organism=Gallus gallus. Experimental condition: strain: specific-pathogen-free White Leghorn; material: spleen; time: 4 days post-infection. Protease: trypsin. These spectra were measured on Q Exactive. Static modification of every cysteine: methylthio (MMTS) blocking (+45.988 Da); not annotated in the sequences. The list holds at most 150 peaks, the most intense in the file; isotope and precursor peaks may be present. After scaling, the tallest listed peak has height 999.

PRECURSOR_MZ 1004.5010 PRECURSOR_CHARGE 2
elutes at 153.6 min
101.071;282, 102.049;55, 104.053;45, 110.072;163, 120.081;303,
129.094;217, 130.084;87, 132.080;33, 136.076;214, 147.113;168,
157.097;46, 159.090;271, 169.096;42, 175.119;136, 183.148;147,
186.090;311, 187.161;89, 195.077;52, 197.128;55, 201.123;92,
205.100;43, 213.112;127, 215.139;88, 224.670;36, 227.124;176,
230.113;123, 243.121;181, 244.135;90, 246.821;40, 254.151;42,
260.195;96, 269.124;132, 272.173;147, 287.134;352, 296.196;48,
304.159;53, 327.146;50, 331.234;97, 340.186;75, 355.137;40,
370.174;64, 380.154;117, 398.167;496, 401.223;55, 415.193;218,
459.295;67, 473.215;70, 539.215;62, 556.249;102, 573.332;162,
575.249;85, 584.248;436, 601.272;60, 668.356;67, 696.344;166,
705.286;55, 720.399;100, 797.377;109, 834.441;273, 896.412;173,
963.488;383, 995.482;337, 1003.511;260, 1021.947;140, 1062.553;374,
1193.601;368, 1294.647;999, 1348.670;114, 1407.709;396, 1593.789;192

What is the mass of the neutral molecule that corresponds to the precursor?
2006.987 Da, from (m/z − 1.00728) × 2.

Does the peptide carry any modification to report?
None to report.

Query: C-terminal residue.
K, lysine.

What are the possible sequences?
QTGQWITMVENFNQALK
Assignment confidence: 0.99

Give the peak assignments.
147.11 is y_1, 260.20 is y_2, 331.23 is y_3, 459.30 is y_4, 573.33 is y_5, 720.40 is y_6, 834.44 is y_7, 963.49 is y_8, 1062.55 is y_9, 1193.60 is y_10, 1294.65 is y_11, 1407.71 is y_12, 1593.79 is y_13, 230.11 is b_2, 287.13 is b_3, 415.19 is b_4, 601.27 is b_5, 130.08 is y_1-NH3, 269.12 is b_3-H2O, 398.17 is b_4-NH3, 584.25 is b_5-NH3, 696.34 is b_6-H2O, 797.38 is b_7-H2O, 101.07 is a_1, 995.48 is precursor-H2O^2, 197.13 is internal-IT-H2O, 215.14 is internal-IT, 473.22 is internal-TGQW, 104.05 is immonium M, 120.08 is immonium F, 159.09 is immonium W

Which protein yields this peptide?
Biogenesis of lysosome-related organelles complex 1 subunit 1 (BLOC1S1, A0A3Q3B116), residues 73 to 89.

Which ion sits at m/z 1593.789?
The ion observed at m/z 1593.789 is y_13. It represents the last 13 residues (WITMVENFNQALK), charge 1+.